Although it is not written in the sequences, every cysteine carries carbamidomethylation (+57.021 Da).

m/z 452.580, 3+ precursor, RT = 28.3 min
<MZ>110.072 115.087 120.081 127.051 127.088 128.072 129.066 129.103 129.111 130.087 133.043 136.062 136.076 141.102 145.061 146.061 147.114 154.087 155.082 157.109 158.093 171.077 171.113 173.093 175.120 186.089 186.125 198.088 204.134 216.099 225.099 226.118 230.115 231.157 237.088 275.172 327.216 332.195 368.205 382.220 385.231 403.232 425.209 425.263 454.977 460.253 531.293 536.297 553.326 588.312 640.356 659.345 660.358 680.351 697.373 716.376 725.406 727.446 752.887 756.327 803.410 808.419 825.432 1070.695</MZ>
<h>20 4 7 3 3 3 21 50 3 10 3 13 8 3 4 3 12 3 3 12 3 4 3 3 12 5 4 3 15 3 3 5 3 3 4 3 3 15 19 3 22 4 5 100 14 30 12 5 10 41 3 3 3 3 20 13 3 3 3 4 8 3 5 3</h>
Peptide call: [Carbamyl]-RGKPASGAGAGAGAGK - 90%
Monoisotopic mass: 1354.7066 Da; Explained intensity: 56%; Protein match: U3 small nucleolar RNA-interacting protein 2 (RRP9, O43818); Residues: 10-25; Protein's organism: Homo sapiens; Neutral mass: 1354.718 Da
Assignments:
| m/z | ion |
|---|---|
| 129.103 | y1-18 |
| 588.312 | y8 |
| 460.253 | y6 |
| 385.231 | b3 |
| 129.066 | int GA |
| 697.373 | b7 |
| 368.205 | b3-17 |
| 204.134 | y2 |
| 332.195 | y4 |
| 716.376 | y10 |
| 531.293 | y7 |
| 147.114 | y1 |
| 553.326 | b5 |
| 130.087 | y1-17 |
| 803.410 | y11 |
| 536.297 | b5-17 |
| 186.089 | int GAG |
| 825.432 | b9 |
| 403.232 | y5 |
| 186.125 | y2-18 |
| 145.061 | int SG |
| 216.099 | int ASG |
| 680.351 | b7-17 |
| 659.345 | y9 |
| 640.356 | b6 |
| 275.172 | y3 |
| 198.088 | int ASG-18 |
| 127.051 | int SG-18 |
| 808.419 | b9-17 |

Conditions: Sample: Homo sapiens. Sample details: strain: HEK293T; material: cells; method: Q Exactive, data-dependent MS/MS. Protein cleavage by trypsin. Fragmentation: HCD.